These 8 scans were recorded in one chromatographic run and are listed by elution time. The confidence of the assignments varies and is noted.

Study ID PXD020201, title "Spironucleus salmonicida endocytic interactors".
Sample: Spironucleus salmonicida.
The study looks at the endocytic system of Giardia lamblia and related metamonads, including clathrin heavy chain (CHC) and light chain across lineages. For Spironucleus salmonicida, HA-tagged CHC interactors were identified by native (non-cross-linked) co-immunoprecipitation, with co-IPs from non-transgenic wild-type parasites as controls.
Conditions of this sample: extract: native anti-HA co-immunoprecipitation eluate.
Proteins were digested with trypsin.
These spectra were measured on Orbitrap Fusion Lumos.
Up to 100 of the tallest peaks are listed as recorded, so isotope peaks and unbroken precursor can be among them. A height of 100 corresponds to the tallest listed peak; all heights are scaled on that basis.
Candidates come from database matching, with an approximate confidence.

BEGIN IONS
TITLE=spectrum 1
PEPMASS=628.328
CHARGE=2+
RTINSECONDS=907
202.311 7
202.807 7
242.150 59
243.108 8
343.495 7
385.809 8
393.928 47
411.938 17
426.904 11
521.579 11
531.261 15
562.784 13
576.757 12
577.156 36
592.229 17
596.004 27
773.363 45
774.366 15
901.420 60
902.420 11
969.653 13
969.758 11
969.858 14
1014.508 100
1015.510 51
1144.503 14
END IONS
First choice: IQLQNQNQNR
Confidence: 0.90
Modifications: none | Theoretical neutral mass: 1254.6429 Da | Bonds covered: 4 of 9
Marked peaks: 531.261 (y4) | 773.363 (y6) | 901.420 (y7) | 1014.508 (y8) | 242.150 (b2) | 243.108 (QN internal) | 774.366 (y6 iso1) | 902.420 (y7 iso1) | 1015.510 (y8 iso1)

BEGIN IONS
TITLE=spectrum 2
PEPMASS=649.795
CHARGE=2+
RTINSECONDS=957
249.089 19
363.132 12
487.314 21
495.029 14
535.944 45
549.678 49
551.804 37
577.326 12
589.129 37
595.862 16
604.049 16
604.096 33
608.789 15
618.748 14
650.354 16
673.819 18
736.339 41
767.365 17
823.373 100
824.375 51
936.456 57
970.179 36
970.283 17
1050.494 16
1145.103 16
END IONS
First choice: M(ox)TNLSTQNMSR
Confidence: 0.90
Modifications: oxidation on M1 | Theoretical neutral mass: 1297.5755 Da | Bonds covered: 4 of 10
Marked peaks: 736.339 (y6) | 823.373 (y7) | 936.456 (y8) | 1050.494 (y9) | 249.089 (b2) | 363.132 (b3) | 824.375 (y7 iso1)

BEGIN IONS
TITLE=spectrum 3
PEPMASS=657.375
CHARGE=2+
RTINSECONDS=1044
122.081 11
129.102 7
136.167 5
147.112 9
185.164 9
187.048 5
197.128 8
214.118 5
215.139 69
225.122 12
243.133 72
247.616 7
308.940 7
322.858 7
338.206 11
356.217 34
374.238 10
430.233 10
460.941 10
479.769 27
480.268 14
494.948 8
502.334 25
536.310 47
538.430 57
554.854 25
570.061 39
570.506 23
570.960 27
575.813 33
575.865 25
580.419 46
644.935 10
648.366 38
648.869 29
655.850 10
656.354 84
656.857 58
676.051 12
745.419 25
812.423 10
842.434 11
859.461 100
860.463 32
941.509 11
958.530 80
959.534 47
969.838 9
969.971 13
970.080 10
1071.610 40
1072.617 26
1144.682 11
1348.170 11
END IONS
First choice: EIIVNQDKNIK
Confidence: 0.99
Modifications: none | Theoretical neutral mass: 1312.7351 Da | Bonds covered: 7 of 10
Marked peaks: 147.112 (y1) | 374.238 (y3) | 502.334 (y4) | 745.419 (y6) | 859.461 (y7) | 430.233 (y7++) | 958.530 (y8) | 479.769 (y8++) | 1071.610 (y9) | 536.310 (y9++) | 243.133 (b2) | 356.217 (b3) | 129.102 (y1-H2O) | 842.434 (y7-NH3) | 941.509 (y8-NH3) | 225.122 (b2-H2O) | 338.206 (b3-H2O) | 575.813 (b10-NH3++) | 215.139 (a2) | 648.366 (precursor-H2O++) | 214.118 (VN internal) | 480.268 (y8++ iso1) | 648.869 (precursor-H2O++ iso1) | 860.463 (y7 iso1) | 959.534 (y8 iso1) | 1072.617 (y9 iso1)

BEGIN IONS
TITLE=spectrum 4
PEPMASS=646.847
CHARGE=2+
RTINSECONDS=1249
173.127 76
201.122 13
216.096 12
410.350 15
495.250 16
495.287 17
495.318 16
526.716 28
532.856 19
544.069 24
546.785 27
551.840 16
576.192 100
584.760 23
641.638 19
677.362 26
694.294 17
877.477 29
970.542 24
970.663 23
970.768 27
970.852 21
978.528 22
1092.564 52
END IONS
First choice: SINTSIMEAAKK
Confidence: 0.90
Modifications: none | Theoretical neutral mass: 1291.6806 Da | Bonds covered: 4 of 11
Marked peaks: 677.362 (y6) | 877.477 (y8) | 978.528 (y9) | 1092.564 (y10) | 546.785 (y10++) | 201.122 (b2) | 173.127 (a2)

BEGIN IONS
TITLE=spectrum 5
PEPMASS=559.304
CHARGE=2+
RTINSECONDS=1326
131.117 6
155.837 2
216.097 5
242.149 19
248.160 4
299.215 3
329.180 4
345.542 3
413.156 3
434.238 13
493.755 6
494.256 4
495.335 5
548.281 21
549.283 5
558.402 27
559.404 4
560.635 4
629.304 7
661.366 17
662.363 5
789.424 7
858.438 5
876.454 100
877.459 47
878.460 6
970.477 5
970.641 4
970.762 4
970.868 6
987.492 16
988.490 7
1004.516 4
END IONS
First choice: IQSQLNWTK
Confidence: 0.99
Modifications: none | Theoretical neutral mass: 1116.5928 Da | Bonds covered: 7 of 8
Marked peaks: 248.160 (y2) | 434.238 (y3) | 548.281 (y4) | 661.366 (y5) | 789.424 (y6) | 876.454 (y7) | 1004.516 (y8) | 242.149 (b2) | 329.180 (b3) | 858.438 (y7-H2O) | 987.492 (y8-NH3) | 493.755 (y8-H2O++) | 216.097 (QS internal) | 494.256 (y8-H2O++ iso1) | 549.283 (y4 iso1) | 662.363 (y5 iso1) | 877.459 (y7 iso1) | 878.460 (y7 iso2) | 988.490 (y8-NH3 iso1)

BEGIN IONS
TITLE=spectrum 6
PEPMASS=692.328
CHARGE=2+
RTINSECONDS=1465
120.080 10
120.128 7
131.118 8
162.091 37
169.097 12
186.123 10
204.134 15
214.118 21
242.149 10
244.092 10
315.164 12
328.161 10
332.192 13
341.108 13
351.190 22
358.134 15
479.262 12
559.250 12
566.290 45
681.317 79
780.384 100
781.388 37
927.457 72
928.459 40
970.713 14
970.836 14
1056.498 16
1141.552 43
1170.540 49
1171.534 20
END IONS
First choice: VNNEFVDSFQGK
Confidence: 0.99
Modifications: none | Theoretical neutral mass: 1382.6466 Da | Bonds covered: 9 of 11
Marked peaks: 204.134 (y2) | 332.192 (y3) | 479.262 (y4) | 566.290 (y5) | 681.317 (y6) | 780.384 (y7) | 927.457 (y8) | 1056.498 (y9) | 1170.540 (y10) | 214.118 (b2) | 328.161 (b3) | 315.164 (y3-NH3) | 186.123 (a2) | 244.092 (NE internal) | 358.134 (NNE internal) | 120.080 (Imm-F) | 781.388 (y7 iso1) | 928.459 (y8 iso1) | 1171.534 (y10 iso1)

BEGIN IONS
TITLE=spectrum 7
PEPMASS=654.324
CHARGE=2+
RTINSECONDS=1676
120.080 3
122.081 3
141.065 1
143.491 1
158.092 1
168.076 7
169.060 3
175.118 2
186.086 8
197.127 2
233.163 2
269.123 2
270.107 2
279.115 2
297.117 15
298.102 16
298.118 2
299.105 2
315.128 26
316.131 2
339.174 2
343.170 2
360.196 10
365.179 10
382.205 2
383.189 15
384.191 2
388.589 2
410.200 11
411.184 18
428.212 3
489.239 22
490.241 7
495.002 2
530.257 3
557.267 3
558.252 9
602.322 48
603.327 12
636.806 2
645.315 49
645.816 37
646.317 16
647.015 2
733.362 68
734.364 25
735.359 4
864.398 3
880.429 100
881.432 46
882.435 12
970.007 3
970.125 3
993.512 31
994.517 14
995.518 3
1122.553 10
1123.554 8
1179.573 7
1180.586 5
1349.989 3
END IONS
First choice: QGEIFMLENAR
Confidence: 0.99
Modifications: none | Theoretical neutral mass: 1306.6340 Da | Bonds covered: 9 of 10
Marked peaks: 175.118 (y1) | 360.196 (y3) | 489.239 (y4) | 602.322 (y5) | 733.362 (y6) | 880.429 (y7) | 993.512 (y8) | 1122.553 (y9) | 1179.573 (y10) | 186.086 (b2) | 315.128 (b3) | 428.212 (b4) | 343.170 (y3-NH3) | 168.076 (b2-H2O) | 169.060 (b2-NH3) | 297.117 (b3-H2O) | 298.102 (b3-NH3) | 410.200 (b4-H2O) | 411.184 (b4-NH3) | 557.267 (b5-H2O) | 558.252 (b5-NH3) | 158.092 (a2) | 645.315 (precursor-H2O++) | 279.115 (FM internal) | 120.080 (Imm-F) | 298.118 (b3-H2O iso1) | 299.105 (b3-NH3 iso1) | 316.131 (b3 iso1) | 490.241 (y4 iso1) | 603.327 (y5 iso1) | 645.816 (precursor-H2O++ iso1) | 646.317 (precursor-H2O++ iso2) | 734.364 (y6 iso1) | 881.432 (y7 iso1) | 882.435 (y7 iso2) | 994.517 (y8 iso1) | 995.518 (y8 iso2) | 1123.554 (y9 iso1) | 1180.586 (y10 iso1)

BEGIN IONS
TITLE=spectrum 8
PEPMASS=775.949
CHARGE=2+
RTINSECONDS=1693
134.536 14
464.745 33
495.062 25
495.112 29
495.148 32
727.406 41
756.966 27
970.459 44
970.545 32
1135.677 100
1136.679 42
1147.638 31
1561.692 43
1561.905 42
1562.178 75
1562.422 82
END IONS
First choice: TVQSPLVVGSIPTPR
Confidence: 0.60
Marked peaks: 727.406 (y7) | 1135.677 (y11) | 1136.679 (y11 iso1)